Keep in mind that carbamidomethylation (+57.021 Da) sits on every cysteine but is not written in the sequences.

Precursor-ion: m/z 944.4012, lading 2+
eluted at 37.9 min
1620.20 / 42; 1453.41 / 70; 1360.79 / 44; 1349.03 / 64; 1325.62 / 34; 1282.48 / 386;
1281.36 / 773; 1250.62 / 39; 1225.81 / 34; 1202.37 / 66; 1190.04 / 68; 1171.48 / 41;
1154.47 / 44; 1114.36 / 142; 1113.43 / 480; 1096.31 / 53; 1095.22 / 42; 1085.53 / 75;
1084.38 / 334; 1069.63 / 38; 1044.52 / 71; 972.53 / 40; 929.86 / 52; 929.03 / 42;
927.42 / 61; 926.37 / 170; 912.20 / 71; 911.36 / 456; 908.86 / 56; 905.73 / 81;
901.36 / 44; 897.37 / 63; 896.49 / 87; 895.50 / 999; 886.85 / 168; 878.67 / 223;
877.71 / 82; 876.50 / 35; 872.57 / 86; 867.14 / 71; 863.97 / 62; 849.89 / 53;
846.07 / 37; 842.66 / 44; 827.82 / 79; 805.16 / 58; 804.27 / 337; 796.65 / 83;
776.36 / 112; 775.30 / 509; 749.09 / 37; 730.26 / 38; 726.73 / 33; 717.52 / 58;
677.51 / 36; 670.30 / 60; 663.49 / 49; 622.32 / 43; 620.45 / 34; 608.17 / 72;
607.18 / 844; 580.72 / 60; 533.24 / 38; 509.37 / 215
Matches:
1) (-17.03)-QRS(+79.97)GDPAPPDSPSWEAK, 99%
Elemental formula: C78H115N22O31P
Calculated mass: 1886.7836 Da
Mass error: +2.2 ppm
Explained intensity: 62%
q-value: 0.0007
Species: Mus musculus
Stretches of unproven order: Q1-D5, P6-A7, P9-D10, W14-K17
Fragment assignments: 895.50 = precursor-98^2; 607.18 = b5; 1281.36 = y12; 775.30 = b7; 1113.43 = y10; 1282.48 = y12+i; 804.27 = y7; 1084.38 = b10; 1114.36 = y10+i; 776.36 = b7+i; 872.57 = b8; 1085.53 = b10+i; 608.17 = b5+i; 805.16 = y7+i; 717.52 = y6; 1154.47 = b11-17; 901.36 = y8-18; 1171.48 = b11; 533.24 = y4; 677.51 = b7-98; 620.45 = y5

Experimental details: Sample organism: Mus musculus. Recorded for this sample: run type: fraction series; material: testis; extract: phosphopeptides, SCX-IMAC enrichment; fraction: 9. The peptides result from digestion with trypsin. The peptide ions were fragmented by CID; the mass spectrometer was LTQ Orbitrap. The fragment scans are low resolution (about ±0.5 m/z).